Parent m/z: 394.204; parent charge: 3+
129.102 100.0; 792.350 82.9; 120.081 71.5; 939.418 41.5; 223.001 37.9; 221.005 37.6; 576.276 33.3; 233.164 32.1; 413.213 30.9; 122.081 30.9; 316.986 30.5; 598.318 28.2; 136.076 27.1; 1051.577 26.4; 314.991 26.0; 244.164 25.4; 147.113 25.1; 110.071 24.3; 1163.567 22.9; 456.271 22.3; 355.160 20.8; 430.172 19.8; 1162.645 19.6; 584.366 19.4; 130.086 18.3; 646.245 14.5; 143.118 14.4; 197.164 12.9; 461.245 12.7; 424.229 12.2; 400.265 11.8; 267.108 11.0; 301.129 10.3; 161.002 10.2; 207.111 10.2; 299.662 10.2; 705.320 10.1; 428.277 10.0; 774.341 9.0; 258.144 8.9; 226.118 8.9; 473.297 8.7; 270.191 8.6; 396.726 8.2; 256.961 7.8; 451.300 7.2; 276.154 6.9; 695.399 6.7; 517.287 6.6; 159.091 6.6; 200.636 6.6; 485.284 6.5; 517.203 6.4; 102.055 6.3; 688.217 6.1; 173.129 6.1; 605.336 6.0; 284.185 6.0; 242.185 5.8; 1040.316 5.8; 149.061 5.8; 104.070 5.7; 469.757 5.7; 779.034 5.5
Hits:
* KLFSEYHEK (confidence 0.99)
Explained intensity: 45%; Backbone bonds with an ion: 7 of 8; Source protein: Haloacid dehalogenase-like hydrolase domain-containing 5 (HDHD5, Q9BXW7); Organism: Homo sapiens
Fragment assignments:
mz,ion
147.113,y1
276.154,y2
413.213,y3
207.111,y3++
576.276,y4
705.320,y5
792.350,y6
939.418,y7
242.185,b2
129.102,y1-H2O
130.086,y1-NH3
258.144,y2-H2O
774.341,y6-H2O
430.172,int(EYH)
517.203,int(SEYH)
102.055,immonium E
110.071,immonium H
120.081,immonium F
136.076,immonium Y

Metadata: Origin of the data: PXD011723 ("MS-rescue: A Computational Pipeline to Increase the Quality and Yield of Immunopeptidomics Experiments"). Sample species: Homo sapiens. The peptides under study were measured in the absence of a protease digestion step. For these measurements the instrument was Orbitrap Fusion Lumos.